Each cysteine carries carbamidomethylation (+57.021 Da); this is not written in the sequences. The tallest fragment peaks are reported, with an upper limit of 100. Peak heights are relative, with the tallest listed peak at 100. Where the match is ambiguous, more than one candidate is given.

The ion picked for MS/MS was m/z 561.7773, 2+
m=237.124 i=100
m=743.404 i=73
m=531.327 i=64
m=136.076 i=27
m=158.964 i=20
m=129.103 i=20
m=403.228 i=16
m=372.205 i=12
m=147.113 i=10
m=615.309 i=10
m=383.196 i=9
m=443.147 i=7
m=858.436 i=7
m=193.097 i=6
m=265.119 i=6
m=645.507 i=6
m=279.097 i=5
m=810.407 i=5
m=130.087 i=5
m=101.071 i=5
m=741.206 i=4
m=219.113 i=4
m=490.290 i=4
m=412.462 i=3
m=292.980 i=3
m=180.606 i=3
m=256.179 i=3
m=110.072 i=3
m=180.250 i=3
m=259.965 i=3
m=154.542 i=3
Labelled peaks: 147.113 y1; 531.327 y4; 743.404 y6; 372.205 y6^2+; 858.436 y7; 265.119 b2; 129.103 y1-18; 130.087 y1-17; 237.124 a2; 256.179 internal VR; 279.097 internal YD; 136.076 immonium Y
Best match: TYDPDVREK
Estimated confidence: high, 98%
Alternative assignments: nothing close
Molecular formula: C48H75N13O18 | Calculated mass: 1121.5353 Da | Neutral mass: 1121.540 Da | Order not shown by the fragments: T1-Y2, P4-D5, V6-E8

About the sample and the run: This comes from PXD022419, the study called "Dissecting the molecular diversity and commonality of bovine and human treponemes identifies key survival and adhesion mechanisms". Sample details: material: cell pellet. Digestion enzyme: trypsin. Mass spectrometer: Q Exactive.